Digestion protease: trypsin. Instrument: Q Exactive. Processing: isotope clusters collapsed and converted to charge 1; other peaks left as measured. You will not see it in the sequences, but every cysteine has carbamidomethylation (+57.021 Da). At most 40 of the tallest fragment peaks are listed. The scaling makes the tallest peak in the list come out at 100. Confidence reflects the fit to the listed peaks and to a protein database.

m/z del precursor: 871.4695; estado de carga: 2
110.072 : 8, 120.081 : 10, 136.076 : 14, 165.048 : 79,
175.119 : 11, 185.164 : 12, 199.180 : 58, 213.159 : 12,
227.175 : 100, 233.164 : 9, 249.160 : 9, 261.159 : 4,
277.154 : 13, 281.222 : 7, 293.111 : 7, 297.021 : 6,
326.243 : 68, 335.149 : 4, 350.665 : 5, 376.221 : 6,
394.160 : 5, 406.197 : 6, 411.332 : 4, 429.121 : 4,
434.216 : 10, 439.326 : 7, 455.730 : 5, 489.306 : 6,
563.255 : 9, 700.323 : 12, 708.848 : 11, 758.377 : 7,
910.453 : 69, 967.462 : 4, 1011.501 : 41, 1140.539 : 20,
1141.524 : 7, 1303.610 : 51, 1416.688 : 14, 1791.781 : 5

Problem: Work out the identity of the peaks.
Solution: y1+ (175.119), y2+ (335.149), y3+ (434.216), y4+ (563.255), y5+ (700.323), y7+ (910.453), y7++ (455.730), y8+ (1011.501), y9+ (1140.539), y10+ (1303.610), y11+ (1416.688), y11++ (708.848), y12++ (758.377), b2+ (227.175), b3+ (326.243), b4+ (439.326), a2+ (199.180), a4+ (411.332), internal IV-CO (185.164), internal IV (213.159), internal LY-CO (249.160), internal LY (277.154), internal YE (293.111), internal VLY (376.221), internal YET (394.160), internal LYE (406.197), internal IVLY (489.306), imm H (110.072), imm Y (136.076)

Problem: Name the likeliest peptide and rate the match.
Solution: IIVLYETPIHEVCR
Probability correct: 0.99

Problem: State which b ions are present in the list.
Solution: b2, b3 and b4.

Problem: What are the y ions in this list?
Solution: y1, y2, y3, y4, y5, y7, y8, y9, y10, y11 and y12.

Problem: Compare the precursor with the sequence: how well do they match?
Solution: Compared with the calculated m/z (871.4689), the error amounts to +0.7 ppm.